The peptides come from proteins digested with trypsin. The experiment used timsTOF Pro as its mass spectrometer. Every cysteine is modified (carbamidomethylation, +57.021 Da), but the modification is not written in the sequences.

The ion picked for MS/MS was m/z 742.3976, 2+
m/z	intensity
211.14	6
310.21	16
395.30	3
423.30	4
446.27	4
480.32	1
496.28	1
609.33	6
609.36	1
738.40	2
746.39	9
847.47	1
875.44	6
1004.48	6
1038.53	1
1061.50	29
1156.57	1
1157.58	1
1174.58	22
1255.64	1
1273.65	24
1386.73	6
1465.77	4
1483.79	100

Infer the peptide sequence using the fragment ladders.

The uncharged mass of the precursor at m/z 742.3976 (2+) is 1482.781 Da.

Series: y; read from: C-terminus; start: water plus a proton (19.018):
y ion 446.27: +427.25 = a stretch of undetermined residues
y ion 609.33: +163.06 = Y
y ion 746.39: +137.06 = H
y ion 875.44: +129.05 = E
y ion 1004.48: +129.04 = E
y ion 1061.50: +57.02 = G
y ion 1174.58: +113.08 = L/I
y ion 1273.65: +99.07 = V
y ion 1386.73: +113.08 = L/I
Difference between MH+ and the last y ion: 97.06 = P

In the b series, reading runs from the N-terminus and begins at a proton (1.007):
b2 211.14: +210.13 = a gap that fits L/I + P (order open)
b3 310.21: +99.07 = V
b4 423.30: +113.09 = L/I
b5 480.32: +57.02 = G
b6 609.36: +129.04 = E
b7 738.40: +129.04 = E
b9 1038.53: +300.13 = a gap that fits H + Y, or N + W (order open)
How far from the last b ion to MH+ minus water? 427.25 = a stretch of undetermined residues

What the steps support is PLVLGEEHY[427.25 Da]; they leave the rest open. Mass does not tell L from I, so L stands for either.

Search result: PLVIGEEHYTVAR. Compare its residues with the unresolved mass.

427.25 Da is TVAR, whose residues add up to 427.254.
Peptide mass: 1482.783 Da (calculated).

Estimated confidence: 99%
Annotation:
* 211.14 = b2
* 310.21 = b3
* 395.30 = a4
* 423.30 = b4
* 446.27 = y4
* 480.32 = b5
* 609.33 = y5
* 609.36 = b6
* 738.40 = b7
* 746.39 = y6
* 875.44 = y7
* 1004.48 = y8
* 1038.53 = b9
* 1061.50 = y9
* 1156.57 = y10-H2O
* 1157.58 = y10-H2O isotope
* 1174.58 = y10
* 1255.64 = y11-H2O
* 1273.65 = y11
* 1386.73 = y12
* 1483.79 = precursor